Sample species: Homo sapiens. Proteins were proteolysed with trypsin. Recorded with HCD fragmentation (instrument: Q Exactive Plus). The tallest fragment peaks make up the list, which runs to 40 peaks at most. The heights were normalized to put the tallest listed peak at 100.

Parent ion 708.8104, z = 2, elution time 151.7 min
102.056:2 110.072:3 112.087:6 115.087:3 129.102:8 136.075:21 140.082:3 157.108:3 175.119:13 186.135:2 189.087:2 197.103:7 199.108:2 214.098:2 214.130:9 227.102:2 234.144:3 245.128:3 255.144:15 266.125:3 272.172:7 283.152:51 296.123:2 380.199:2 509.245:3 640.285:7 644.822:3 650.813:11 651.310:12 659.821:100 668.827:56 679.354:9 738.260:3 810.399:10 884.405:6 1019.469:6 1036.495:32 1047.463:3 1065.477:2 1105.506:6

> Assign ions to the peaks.
175.119: y1 +R | 272.172: y2 +P | 679.354: y5 +PFY | 810.399: y6 +M | 1036.495: y8 +PE | 214.130: b2 +RG | 738.260: b6 | 157.108: y1-H2O | 255.144: y2-NH3 | 1019.469: y8-NH3 | 1105.506: y9-H3PO4 | 197.103: b2-NH3 | 283.152: b3-H3PO4 | 509.245: b5-H3PO4 | 640.285: b6-H3PO4 | 884.405: b8-H3PO4 | 186.135: a2 | 659.821: prec-H3PO4^2 | 199.108: int(PE-CO) | 227.102: int(PE) | 245.128: int(PF) | 102.056: immonium E | 112.087: immonium R-NH3 | 136.075: immonium Y

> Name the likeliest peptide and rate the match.
RGS[Phospho]PEMPFYPR 0.99

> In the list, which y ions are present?
y1, y2, y5, y6 and y8.

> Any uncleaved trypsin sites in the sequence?
1 skipped, after R1.